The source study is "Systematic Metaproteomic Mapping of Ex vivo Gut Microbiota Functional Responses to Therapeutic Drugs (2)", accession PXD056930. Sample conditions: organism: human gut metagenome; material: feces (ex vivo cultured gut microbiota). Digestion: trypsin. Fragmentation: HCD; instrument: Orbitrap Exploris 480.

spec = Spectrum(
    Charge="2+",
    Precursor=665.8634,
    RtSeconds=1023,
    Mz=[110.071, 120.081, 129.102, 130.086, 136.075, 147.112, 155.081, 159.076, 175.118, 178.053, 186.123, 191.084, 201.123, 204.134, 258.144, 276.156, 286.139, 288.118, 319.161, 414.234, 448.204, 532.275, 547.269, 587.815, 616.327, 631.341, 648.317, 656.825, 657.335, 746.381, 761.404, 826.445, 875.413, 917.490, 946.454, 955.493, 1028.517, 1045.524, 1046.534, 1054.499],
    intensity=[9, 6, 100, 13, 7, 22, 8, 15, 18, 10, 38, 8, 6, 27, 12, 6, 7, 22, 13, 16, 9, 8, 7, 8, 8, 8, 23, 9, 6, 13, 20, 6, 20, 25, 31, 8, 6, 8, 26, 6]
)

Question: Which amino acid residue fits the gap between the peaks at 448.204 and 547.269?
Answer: Gap 99.065: valine (V), residue mass 99.068.

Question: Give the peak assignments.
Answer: 129.10 [a2] | 130.09 [y1-17] | 147.11 [y1] | 186.12 [y2-18] | 201.12 [internal TV] | 204.13 [y2] | 258.14 [internal KE] | 286.14 [internal EGV] | 319.16 [y3] | 414.23 [b4] | 448.20 [y4] | 547.27 [y5] | 587.82 [y11^2+] | 616.33 [y12^2+] | 648.32 [y6] | 761.40 [y7] | 917.49 [y9] | 1028.52 [y10-18] | 1046.53 [y10]

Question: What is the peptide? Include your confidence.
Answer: VGKEGVITVEDGK, almost certain

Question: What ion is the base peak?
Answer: Peak m/z 129.102 -> a2: the first 2 residues (VG), charge 1+, minus CO.

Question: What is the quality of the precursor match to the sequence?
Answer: Since the calculated m/z is 665.8643, the error works out to -1.3 ppm.